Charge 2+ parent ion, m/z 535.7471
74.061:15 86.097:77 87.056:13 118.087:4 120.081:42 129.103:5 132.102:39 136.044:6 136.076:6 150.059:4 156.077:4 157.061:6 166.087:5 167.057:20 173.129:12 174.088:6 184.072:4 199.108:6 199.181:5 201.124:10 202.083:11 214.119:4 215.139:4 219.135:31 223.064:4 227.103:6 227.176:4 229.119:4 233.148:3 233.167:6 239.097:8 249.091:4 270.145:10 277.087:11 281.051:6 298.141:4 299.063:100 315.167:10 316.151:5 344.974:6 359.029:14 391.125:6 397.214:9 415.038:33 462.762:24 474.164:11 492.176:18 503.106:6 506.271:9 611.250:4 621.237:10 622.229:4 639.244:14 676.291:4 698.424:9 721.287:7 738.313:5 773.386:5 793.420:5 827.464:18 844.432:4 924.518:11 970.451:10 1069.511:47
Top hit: M[+15.9949]ENTFVNSL (0.99)
Molecular formula: C45H71N11O17S
Calculated mass: 1069.4750 Da
Precursor mass error: +4.3 ppm
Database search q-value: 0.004
From protein: HEAT repeat-containing protein 1 (HEATR1, Q9H583)
Residues: 274-282
Taxon: Homo sapiens
Residues whose order the peaks leave open: M1-E2
Ions assigned: 74.06 = Imm-T; 86.10 = Imm-L/I; 87.06 = Imm-N; 120.08 = Imm-F; 132.10 = y1; 201.12 = y2-18; 219.14 = y2; 249.09 = a2; 277.09 = b2; 315.17 = y3-18; 316.15 = y3-17; 391.13 = b3; 474.16 = b4-18; 492.18 = b4; 611.25 = a5; 621.24 = b5-18; 639.24 = b5; 721.29 = b6-17; 738.31 = b6

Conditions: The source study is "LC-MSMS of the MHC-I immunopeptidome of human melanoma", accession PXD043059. Taxonomy: Homo sapiens. The sample: extract: MHC class I immunoprecipitated peptides. These are peptides measured without any protease digest. Analysis was carried out on orbitrap.